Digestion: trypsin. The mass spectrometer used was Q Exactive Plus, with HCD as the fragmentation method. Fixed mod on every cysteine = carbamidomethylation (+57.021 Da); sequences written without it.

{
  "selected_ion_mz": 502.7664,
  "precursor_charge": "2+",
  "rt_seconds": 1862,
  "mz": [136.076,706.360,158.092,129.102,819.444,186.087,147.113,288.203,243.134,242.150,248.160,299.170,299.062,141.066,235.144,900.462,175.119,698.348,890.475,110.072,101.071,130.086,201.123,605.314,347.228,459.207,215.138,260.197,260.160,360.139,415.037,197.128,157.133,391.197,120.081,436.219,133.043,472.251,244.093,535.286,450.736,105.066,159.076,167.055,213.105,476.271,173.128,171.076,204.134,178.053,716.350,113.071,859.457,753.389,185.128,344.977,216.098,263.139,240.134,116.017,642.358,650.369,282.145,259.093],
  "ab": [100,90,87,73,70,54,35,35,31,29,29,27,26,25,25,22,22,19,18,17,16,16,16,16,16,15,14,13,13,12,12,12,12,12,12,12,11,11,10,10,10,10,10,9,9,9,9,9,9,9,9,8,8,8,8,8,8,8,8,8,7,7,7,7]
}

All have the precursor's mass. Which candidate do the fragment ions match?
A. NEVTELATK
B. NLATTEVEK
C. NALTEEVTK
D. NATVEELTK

The peptide is NALTEEVTK (C).

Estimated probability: 0.99
Annotated peaks: 706.360 is y6 | 158.092 is a2 | 129.102 is y1-H2O | 819.444 is y7 | 186.087 is b2 | 147.113 is y1 | 248.160 is y2 | 299.170 is b3 | 890.475 is y8 | 130.086 is y1-NH3 | 605.314 is y5 | 347.228 is y3 | 459.207 is int(TEEV) | 360.139 is int(TEE) | 476.271 is y4 | 282.145 is b3-NH3